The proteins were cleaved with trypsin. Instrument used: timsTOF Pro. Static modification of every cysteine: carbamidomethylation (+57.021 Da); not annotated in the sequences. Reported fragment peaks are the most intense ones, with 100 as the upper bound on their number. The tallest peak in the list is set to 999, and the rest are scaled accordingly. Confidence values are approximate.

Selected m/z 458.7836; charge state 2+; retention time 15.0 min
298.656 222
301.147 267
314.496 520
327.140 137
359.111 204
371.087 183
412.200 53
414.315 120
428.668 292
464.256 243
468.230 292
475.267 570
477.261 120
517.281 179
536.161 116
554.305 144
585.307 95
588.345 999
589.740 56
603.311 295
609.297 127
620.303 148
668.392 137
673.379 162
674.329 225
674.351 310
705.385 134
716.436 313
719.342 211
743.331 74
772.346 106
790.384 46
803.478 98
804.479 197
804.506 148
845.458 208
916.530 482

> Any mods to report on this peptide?
None.

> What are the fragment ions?
y6 588.345
y5 475.267
y7 716.436
y8 803.478

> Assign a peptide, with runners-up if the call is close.
  ISKISGGVR, almost certain, 99%

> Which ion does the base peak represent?
The peak at m/z 588.345 belongs to y6, i.e. the last 6 residues (ISGGVR), charge 1+.

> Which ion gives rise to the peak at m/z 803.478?
The identity of the m/z 803.478 peak is y8: the last 8 residues (SKISGGVR), charge 1+.